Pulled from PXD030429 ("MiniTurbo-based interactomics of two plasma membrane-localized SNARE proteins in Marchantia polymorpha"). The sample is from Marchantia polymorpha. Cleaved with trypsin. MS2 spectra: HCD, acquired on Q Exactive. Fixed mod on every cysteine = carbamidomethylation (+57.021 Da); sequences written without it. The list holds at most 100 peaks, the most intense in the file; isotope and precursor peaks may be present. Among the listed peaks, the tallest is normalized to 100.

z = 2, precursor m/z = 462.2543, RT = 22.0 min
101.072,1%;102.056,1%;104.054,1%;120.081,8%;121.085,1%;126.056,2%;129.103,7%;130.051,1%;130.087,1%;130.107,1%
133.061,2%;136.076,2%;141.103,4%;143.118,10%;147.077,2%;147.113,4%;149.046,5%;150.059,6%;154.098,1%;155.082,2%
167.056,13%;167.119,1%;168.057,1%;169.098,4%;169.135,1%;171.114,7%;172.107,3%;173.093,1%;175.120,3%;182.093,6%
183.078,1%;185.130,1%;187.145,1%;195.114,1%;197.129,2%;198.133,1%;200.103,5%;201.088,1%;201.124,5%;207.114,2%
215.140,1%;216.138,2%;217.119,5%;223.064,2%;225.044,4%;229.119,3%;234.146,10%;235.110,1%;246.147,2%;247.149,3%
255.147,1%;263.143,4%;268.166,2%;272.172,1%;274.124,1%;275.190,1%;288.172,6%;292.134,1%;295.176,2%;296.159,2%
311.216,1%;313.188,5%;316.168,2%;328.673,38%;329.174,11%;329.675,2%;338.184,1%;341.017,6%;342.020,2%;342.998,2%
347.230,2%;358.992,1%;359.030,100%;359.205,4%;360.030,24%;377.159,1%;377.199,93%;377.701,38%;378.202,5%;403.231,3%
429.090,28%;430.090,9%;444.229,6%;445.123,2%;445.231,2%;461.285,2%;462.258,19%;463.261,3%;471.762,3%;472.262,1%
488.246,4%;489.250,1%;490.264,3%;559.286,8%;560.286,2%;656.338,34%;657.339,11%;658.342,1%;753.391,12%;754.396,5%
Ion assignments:
102.056,immonium E
141.103,int. AP-CO
143.118,a2
167.119,int. PP-CO
169.098,int. AP
171.114,b2
173.093,int. AE-CO
175.120,y1
183.078,int. AE-H2O
195.114,int. PP
201.088,int. AE
255.147,y2-NH3
268.166,b3
272.172,y2
328.673,y6 2+
329.174,y6 2+ iso1
329.675,y6 2+ iso2
359.205,y3
377.199,y7 2+
377.701,y7 2+ iso1
378.202,y7 2+ iso2
488.246,y4
489.250,y4 iso1
559.286,y5
560.286,y5 iso1
656.338,y6
657.339,y6 iso1
658.342,y6 iso2
753.391,y7
754.396,y7 iso1
Likeliest peptide: VAPPAESPR [90%]
Modified residues: none | Precursor error: +7.4 ppm | Share of listed intensity explained: 46% | Bond coverage: 7 of 8 | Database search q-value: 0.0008 | Order not fixed by the main ion series: V1-A2